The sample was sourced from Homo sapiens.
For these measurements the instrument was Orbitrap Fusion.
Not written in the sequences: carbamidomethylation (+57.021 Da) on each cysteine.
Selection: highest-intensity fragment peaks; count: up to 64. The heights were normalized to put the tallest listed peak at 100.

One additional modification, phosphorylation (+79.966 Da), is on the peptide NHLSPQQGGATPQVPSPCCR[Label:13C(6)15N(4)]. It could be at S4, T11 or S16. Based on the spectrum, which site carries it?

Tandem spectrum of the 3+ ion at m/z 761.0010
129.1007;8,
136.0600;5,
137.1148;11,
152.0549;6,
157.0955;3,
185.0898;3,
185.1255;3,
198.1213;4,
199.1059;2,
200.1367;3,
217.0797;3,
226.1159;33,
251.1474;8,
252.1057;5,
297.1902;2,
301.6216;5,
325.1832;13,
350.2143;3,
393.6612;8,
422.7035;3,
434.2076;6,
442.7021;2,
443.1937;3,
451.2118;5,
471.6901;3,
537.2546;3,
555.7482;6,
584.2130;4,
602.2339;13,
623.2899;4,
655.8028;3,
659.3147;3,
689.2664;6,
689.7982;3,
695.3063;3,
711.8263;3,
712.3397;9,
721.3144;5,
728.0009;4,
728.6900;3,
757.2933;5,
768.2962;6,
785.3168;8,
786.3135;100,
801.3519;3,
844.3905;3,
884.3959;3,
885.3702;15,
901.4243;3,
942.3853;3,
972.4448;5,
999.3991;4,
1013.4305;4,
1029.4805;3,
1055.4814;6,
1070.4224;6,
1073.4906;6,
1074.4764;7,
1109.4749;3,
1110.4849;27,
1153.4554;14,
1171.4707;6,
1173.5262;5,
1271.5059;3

Site assignment: S4 (NHLS[Phospho]PQQGGATPQVPSPCCR[Label:13C(6)15N(4)]). S4 accounts for b6 at 757.2933, b9 at 999.3991 and b10 at 1070.4224, which T11 cannot do. Fits S4, not S16: y6++ at 393.6612, y6 at 786.3135 and y9 at 1110.4849.

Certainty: 0.99
Interpreted peaks:
- int PS-CO, 157.0955
- int PS, 185.0898
- y1, 185.1255
- int PQ-CO, 198.1213
- int TP, 199.1059
- int PQ, 226.1159
- int HL, 251.1474
- b2, 252.1057
- y4++, 301.6216
- int PQV, 325.1832
- y6++, 393.6612
- b8-H3PO4++, 422.7035
- b4-H3PO4, 434.2076
- b9-H3PO4++, 451.2118
- b8++, 471.6901
- b11-H3PO4++, 537.2546
- y9++, 555.7482
- y4, 602.2339
- b6-H3PO4, 659.3147
- y5, 689.2664
- b13-H2O++, 689.7982
- b6, 757.2933
- y6-H2O, 768.2962
- y6, 786.3135
- b8-H3PO4, 844.3905
- b9-H3PO4, 901.4243
- b8, 942.3853
- b10-H3PO4, 972.4448
- b9, 999.3991
- y8, 1013.4305
- b10, 1070.4224
- b11-H3PO4, 1073.4906
- b11-H3PO4 M+1, 1074.4764
- y9, 1110.4849
- b11-H2O, 1153.4554
- b11, 1171.4707